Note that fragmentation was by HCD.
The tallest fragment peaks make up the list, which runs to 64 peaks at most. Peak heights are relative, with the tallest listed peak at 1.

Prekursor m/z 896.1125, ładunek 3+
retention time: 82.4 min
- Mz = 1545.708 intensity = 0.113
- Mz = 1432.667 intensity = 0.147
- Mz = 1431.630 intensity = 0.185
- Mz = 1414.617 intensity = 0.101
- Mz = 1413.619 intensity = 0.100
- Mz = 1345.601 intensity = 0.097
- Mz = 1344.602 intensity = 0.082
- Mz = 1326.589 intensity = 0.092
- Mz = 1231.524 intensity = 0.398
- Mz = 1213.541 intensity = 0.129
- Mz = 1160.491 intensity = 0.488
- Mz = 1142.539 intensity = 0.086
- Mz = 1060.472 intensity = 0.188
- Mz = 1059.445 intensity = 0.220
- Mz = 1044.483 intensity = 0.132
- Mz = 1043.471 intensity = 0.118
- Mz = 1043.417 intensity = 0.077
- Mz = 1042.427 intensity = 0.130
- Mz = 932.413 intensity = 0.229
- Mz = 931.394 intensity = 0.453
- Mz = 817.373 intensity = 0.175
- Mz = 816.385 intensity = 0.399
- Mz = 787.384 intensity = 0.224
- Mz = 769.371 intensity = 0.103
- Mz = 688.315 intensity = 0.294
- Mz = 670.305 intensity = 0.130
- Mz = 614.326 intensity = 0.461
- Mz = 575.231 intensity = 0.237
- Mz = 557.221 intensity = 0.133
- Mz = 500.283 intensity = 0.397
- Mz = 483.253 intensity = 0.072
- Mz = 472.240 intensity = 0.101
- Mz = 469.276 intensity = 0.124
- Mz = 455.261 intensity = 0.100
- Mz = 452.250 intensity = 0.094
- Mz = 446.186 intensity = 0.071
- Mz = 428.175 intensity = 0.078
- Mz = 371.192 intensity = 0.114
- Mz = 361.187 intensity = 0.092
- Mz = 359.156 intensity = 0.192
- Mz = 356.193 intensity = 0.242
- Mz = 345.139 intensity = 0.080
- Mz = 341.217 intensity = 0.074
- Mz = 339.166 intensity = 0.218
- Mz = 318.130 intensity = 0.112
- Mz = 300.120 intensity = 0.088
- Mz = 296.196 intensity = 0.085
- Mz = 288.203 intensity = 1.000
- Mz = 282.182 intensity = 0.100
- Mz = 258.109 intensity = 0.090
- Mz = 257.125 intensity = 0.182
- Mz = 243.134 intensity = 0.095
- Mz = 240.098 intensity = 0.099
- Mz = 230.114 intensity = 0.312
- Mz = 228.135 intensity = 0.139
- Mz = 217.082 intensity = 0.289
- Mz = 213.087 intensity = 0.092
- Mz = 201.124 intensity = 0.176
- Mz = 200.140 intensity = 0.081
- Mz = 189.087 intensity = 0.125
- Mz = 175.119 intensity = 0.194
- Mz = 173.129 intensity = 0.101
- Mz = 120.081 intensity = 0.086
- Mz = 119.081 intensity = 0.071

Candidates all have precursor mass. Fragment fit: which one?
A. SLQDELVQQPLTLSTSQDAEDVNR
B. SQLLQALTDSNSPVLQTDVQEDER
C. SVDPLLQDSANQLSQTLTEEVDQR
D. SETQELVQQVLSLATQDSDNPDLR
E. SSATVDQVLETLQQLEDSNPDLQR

Candidate D, SETQELVQQVLSLATQDSDNPDLR.

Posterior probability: 99%
Fragment assignments:
ion	m/z
y1	175.12
y2	288.20
y4	500.28
y5	614.33
y7	816.39
b2	217.08
b3	318.13
b4	446.19
b5	575.23
b6	688.32
b7	787.38
y4-17	483.25
y11-18	1213.54
b3-18	300.12
b4-18	428.18
b5-18	557.22
b6-18	670.31
b7-18	769.37
a2	189.09
int(LS-28)	173.13
int(VQ-28)	200.14
int(LS)	201.12
int(PD)	213.09
int(VQ)	228.14
int(TQ)	230.11
int(QE-18)	240.10
int(EL)	243.13
int(QQ)	257.13
int(QE)	258.11
int(LVQ)	341.22
int(TQD)	345.14
int(VQQ)	356.19
int(ETQ)	359.16
int(QEL)	371.19
int(VQQV)	455.26
int(LVQQ)	469.28
int(TQEL)	472.24